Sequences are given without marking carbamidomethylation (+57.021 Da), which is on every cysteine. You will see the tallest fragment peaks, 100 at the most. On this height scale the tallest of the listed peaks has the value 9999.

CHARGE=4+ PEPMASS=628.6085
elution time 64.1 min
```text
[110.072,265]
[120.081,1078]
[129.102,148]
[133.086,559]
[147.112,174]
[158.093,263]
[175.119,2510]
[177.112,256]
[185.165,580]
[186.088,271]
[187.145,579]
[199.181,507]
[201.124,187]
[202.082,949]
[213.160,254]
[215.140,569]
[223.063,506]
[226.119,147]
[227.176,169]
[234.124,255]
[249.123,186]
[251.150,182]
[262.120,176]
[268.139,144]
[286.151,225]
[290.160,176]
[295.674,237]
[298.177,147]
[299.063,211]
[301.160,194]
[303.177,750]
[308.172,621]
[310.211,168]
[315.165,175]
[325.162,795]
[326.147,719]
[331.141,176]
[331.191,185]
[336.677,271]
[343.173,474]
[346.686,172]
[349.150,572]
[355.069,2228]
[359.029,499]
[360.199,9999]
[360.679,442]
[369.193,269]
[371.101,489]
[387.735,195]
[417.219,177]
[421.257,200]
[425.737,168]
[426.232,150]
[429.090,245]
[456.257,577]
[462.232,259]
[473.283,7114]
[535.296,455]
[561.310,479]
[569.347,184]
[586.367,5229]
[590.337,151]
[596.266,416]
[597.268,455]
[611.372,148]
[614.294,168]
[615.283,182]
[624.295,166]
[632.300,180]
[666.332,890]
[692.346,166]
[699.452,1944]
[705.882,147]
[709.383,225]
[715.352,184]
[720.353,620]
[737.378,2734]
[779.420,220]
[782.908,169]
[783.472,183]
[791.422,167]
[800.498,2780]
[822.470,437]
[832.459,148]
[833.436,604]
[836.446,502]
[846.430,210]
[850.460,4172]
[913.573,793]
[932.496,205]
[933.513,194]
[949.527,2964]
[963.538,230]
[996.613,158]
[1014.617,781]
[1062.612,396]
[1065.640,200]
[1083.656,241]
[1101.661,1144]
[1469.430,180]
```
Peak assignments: 175.119 y1 +R, 303.177 y2 +Q, 360.199 y3 +G, 473.283 y4 +L, 586.367 y5 +L, 699.452 y6 +L, 800.498 y7 +T, 913.573 y8 +L, 1101.661 y10 +ST, 308.172 b3 +GLH, 421.257 b4 +L, 535.296 b5 +N, 666.332 b6 +M, 737.378 b7 +A, 369.193 b7²⁺, 850.460 b8 +L, 425.737 b8²⁺, 949.527 b9 +V, 1062.612 b10 +L, 705.882 b13²⁺ +SNF, 963.538 b18²⁺, 158.093 y1-NH3, 286.151 y2-NH3, 343.173 y3-NH3, 456.257 y4-NH3, 569.347 y5-NH3, 783.472 y7-NH3, 996.613 y9-H2O, 1083.656 y10-H2O, 822.470 y15-H2O²⁺, 290.160 b3-H2O, 325.162 b6-NH3²⁺, 720.353 b7-NH3, 360.679 b7-NH3²⁺, 832.459 b8-H2O, 833.436 b8-NH3, 417.219 b8-NH3²⁺, 932.496 b9-NH3, 709.383 a7, 185.165 internal LV-CO, 186.088 internal GQ, 187.145 internal TL-CO, 199.181 internal LL-CO, 201.124 internal LS, 202.082 internal SN, 213.160 internal LV, 215.140 internal TL, 227.176 internal LL, 234.124 internal NF-CO, 251.150 internal LH, 262.120 internal NF, 315.165 internal LSN, 331.141 internal SNF-H2O, 349.150 internal SNF, 462.232 internal LSNF, 110.072 imm. H, 120.081 imm. F
Potential peptides:
* GLHLNMALVLSNFSTLTLLLGQR (firm)
Error: +0.2 ppm | Intensity explained: 81% | Backbone bonds with an ion: 17 of 22 | Source protein: Epoxide hydrolase 1 (EPHX1, P07099) | Residues: 245-267 | Measured neutral mass: 2510.405 Da

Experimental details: The sample is from Homo sapiens. Proteins were proteolysed with trypsin. Which fragmentation method? HCD.